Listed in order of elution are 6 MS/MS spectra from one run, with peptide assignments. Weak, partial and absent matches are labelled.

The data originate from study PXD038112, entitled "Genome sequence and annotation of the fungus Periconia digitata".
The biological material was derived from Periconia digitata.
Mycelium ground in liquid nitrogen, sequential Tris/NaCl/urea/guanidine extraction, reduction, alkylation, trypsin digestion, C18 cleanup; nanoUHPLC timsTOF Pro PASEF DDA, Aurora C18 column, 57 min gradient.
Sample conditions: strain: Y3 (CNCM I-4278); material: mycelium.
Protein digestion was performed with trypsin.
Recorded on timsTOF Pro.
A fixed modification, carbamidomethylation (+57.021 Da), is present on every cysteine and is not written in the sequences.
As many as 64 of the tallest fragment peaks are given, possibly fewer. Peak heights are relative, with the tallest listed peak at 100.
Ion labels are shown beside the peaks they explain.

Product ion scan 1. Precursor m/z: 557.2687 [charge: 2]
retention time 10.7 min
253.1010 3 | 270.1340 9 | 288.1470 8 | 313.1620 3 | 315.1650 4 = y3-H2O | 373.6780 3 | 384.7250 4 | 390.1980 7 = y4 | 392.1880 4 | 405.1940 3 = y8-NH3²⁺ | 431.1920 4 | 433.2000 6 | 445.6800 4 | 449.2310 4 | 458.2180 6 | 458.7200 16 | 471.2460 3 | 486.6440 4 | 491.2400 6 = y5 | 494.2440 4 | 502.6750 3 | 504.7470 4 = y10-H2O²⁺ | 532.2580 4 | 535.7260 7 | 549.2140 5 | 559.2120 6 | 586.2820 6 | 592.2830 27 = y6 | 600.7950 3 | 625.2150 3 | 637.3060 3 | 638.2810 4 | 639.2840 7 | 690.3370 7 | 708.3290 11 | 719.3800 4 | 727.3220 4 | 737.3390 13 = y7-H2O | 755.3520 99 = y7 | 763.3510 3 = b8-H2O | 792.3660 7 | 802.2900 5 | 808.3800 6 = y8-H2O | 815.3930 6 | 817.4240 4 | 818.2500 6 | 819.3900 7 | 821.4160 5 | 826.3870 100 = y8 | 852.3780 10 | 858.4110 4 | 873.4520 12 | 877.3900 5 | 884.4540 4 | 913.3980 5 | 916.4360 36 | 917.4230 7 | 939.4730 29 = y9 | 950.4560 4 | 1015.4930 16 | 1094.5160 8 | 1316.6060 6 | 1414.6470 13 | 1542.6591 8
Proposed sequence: SSIAYTTGEGK (confident)
Modifications: none
Error: -10.9 ppm
Species: Periconia digitata

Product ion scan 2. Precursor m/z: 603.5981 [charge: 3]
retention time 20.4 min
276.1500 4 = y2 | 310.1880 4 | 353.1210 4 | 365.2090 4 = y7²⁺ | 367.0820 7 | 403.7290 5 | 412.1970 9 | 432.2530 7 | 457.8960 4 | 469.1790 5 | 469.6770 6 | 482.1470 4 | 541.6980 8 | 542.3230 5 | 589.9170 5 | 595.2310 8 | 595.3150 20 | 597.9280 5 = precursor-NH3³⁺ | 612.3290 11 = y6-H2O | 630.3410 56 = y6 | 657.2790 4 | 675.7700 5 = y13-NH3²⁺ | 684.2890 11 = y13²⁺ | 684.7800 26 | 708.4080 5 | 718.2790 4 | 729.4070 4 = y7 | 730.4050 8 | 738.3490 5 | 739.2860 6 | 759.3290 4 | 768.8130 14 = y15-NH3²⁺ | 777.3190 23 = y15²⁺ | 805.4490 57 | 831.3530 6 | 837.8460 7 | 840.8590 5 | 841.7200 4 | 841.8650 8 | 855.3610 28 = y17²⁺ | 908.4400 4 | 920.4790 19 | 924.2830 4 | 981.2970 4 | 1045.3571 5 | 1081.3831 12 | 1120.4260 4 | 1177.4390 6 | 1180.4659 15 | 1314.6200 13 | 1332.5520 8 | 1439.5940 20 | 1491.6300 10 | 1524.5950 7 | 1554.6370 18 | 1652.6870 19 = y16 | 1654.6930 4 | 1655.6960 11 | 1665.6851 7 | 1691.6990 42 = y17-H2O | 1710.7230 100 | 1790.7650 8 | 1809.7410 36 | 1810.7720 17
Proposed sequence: VGVDAPSSQADVPGTVEK with an iron(III) ion in place of three protons (+52.911 Da) (unlocalised) (possible)

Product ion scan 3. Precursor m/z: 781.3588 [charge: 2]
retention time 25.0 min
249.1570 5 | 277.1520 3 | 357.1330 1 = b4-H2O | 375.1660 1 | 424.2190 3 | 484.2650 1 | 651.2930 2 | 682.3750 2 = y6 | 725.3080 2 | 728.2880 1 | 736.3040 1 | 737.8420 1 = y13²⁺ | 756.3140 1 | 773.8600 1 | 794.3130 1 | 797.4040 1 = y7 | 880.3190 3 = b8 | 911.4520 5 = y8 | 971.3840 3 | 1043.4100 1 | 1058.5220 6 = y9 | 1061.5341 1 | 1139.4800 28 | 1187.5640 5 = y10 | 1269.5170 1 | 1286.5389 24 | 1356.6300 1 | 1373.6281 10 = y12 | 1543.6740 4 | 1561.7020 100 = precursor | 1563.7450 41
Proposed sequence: STGEEFNDILDGHK (probable)
Modifications: none
Error: -1.6 ppm
Species: Periconia digitata

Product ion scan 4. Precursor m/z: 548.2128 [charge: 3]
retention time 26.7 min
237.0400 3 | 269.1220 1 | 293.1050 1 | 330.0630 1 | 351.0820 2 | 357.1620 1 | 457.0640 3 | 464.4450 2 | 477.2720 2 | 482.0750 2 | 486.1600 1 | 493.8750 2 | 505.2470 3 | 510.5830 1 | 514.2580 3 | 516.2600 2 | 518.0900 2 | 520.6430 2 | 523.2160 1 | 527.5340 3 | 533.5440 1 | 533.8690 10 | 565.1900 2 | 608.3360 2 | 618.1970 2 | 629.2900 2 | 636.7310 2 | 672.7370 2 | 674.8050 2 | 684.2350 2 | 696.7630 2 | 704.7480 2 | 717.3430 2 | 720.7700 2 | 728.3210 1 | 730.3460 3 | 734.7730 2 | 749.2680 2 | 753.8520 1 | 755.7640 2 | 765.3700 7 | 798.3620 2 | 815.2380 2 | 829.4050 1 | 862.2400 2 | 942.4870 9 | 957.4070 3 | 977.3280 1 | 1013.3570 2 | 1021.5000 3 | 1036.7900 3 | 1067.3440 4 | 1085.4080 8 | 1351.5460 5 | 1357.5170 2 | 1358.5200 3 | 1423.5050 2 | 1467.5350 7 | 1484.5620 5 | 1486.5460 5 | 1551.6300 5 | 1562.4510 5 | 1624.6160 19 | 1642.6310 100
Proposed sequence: unknown

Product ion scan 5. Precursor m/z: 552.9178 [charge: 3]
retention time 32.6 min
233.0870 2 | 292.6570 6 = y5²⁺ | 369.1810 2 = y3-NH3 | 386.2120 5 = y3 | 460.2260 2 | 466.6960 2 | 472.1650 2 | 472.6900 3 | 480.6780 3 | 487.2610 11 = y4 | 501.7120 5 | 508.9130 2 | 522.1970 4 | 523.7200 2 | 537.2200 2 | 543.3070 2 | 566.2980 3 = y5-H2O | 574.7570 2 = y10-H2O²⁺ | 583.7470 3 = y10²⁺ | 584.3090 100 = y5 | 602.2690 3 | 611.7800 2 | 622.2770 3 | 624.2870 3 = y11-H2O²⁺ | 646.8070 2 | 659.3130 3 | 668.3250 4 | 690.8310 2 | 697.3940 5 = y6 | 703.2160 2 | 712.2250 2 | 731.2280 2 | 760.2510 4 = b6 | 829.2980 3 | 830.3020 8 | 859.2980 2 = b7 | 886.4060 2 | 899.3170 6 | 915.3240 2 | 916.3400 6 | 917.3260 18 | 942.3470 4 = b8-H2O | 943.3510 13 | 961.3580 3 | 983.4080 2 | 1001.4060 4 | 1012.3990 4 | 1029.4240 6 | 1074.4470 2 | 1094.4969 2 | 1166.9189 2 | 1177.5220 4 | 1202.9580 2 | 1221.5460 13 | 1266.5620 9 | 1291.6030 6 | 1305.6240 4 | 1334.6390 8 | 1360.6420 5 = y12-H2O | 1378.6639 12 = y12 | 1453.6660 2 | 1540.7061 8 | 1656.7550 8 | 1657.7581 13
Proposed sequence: DYLVESVTIPTNPR, carrying an iron(III) ion in place of three protons (+52.911 Da) at an undetermined site (probable)
Species: Periconia digitata

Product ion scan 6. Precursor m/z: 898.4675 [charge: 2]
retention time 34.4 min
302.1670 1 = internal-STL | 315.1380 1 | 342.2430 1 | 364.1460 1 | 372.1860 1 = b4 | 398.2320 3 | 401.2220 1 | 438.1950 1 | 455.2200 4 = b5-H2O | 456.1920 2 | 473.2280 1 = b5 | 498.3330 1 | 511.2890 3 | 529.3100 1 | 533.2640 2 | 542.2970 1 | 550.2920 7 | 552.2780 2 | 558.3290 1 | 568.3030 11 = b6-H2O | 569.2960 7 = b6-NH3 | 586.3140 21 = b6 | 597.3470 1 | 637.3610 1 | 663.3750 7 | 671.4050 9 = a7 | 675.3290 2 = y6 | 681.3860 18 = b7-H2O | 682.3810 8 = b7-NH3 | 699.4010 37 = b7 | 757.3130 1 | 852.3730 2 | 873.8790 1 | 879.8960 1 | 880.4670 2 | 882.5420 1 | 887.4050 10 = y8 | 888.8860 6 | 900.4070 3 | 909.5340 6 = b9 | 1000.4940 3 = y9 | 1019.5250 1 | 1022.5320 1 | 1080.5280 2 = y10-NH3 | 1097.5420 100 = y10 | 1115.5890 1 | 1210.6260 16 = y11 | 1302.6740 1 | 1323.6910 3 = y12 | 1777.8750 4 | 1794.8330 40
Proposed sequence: GLNSTLIPLPDADENVK (probable)
Modifications: none
Error: -8.8 ppm
Species: Periconia digitata